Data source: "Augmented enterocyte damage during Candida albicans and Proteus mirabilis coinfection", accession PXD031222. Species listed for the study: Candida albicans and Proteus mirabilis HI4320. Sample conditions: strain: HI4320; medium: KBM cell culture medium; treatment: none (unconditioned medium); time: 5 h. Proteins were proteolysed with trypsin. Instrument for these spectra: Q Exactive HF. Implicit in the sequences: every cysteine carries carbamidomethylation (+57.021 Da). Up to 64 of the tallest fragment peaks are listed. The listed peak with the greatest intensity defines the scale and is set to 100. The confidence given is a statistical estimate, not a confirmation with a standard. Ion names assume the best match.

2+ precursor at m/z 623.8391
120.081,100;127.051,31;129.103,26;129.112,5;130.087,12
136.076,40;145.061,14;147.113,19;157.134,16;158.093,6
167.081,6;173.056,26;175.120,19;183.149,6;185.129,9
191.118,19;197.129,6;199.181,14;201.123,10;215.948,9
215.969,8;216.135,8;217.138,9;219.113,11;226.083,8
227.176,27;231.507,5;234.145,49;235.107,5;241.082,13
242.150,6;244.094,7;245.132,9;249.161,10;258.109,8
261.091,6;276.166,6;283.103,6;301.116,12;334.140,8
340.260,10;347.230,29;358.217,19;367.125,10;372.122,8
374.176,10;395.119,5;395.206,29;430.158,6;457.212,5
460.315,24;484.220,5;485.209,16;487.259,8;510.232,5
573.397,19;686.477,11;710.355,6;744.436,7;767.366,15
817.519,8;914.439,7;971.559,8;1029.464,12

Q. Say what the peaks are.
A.
147.113,y1
234.145,y2
347.230,y3
460.315,y4
573.397,y5
686.477,y6
817.519,y7
173.056,b2
301.116,b3
430.158,b4
129.103,y1-H2O
130.087,y1-NH3
216.135,y2-H2O
283.103,b3-H2O
145.061,a2
340.260,internal ILL
358.217,internal MIL
374.176,internal EMI
487.259,internal EMIL

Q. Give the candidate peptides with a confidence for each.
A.
1. GDQEMILLLSK, probability 99%

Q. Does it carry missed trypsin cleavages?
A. Count: 0.

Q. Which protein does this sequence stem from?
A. Fumarate and nitrate reduction regulatory protein (fnr, B4ETT3, Proteus mirabilis), residues 153 to 163.

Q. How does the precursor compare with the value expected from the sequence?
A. theoretical_mz=623.8392; error=-0.2 ppm.

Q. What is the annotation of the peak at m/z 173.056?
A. The signal at m/z 173.056 corresponds to b2, namely the first 2 residues (GD), charge 1+.